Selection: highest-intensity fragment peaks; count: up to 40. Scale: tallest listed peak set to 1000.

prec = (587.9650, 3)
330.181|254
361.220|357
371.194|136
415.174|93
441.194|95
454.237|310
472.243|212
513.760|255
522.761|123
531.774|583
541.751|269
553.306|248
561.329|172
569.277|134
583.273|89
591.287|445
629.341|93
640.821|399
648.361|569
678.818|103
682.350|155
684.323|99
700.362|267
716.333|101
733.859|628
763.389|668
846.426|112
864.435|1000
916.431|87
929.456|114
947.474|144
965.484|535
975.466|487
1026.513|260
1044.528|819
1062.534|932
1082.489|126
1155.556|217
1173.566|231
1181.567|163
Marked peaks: 561.329 [y5] | 648.361 [y6] | 763.389 [y7] | 864.435 [y8] | 965.484 [y9] | 1062.534 [y10] | 531.774 [y10 2+] | 371.194 [b4] | 472.243 [b5] | 700.362 [b7] | 846.426 [y8-H2O] | 947.474 [y9-H2O] | 1044.528 [y10-H2O] | 522.761 [y10-H2O 2+] | 1173.566 [y11-H2O] | 454.237 [b5-H2O] | 553.306 [b6-H2O] | 682.350 [b7-H2O]
Peptide: AAVETVEPTTDSSIVDK
How sure: 0.99
PTMs: none
Mass error: +2.9 ppm
Share of listed intensity explained: 60%
Bond coverage: 8 of 16

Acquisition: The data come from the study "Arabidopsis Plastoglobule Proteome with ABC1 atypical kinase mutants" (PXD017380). Species of origin: Arabidopsis thaliana. Conditions of this sample: strain: Col-0; time: 2.5 weeks growth; medium: soil, 16 hour photoperiod. The sample was digested using trypsin. Note that the instrument was Q Exactive.